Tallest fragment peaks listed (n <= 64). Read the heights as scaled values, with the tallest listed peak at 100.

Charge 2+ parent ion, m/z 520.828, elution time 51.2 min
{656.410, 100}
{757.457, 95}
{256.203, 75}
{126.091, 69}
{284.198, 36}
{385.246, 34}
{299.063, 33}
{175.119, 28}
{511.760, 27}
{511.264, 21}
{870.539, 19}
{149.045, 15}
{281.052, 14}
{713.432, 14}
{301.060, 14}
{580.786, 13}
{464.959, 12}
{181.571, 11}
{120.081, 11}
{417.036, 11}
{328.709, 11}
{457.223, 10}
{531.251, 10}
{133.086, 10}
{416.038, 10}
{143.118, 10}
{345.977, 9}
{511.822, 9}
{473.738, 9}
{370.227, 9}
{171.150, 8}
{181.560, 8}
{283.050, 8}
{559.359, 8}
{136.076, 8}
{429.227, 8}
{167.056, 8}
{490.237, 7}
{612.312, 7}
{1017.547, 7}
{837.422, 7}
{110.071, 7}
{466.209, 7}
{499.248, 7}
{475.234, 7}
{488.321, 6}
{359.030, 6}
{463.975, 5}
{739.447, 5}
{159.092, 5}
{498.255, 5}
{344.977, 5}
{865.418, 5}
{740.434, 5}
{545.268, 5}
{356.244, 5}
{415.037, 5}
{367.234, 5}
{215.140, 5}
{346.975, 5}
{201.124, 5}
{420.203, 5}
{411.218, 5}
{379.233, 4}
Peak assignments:
ion	m/z
immonium K(ac)-NH3	126.091
a(1)	143.118
y(1)	175.119
int(LS)	201.124
int(LT)	215.140
a(2)	256.203
b(2)	284.198
y(6)++	328.709
b(3)-H2O	367.234
y(7)-H2O++	370.227
y(7)++	379.233
b(3)	385.246
y(4)	488.321
parent-H2O++	511.822
y(5)	559.359
y(6)	656.410
y(7)-H2O	739.447
y(7)-NH3	740.434
y(7)	757.457
y(8)	870.539
Proposed peptides:
1) K(ac)LTPALLSR (confident, 99%)
Elemental formula: C47H85N13O13
Share of listed intensity explained: 56%
Cleavages seen: 6 of 8
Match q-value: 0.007
Taxon: Saccharomyces cerevisiae
Measured neutral mass: 1039.641 Da

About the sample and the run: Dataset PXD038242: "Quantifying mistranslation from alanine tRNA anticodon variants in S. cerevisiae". Sample origin: Saccharomyces cerevisiae. Sample details: material: cells; medium: medium lacking leucine and uracil. Cleaved with trypsin. Fragmentation was carried out by HCD, with Orbitrap Eclipse as the instrument.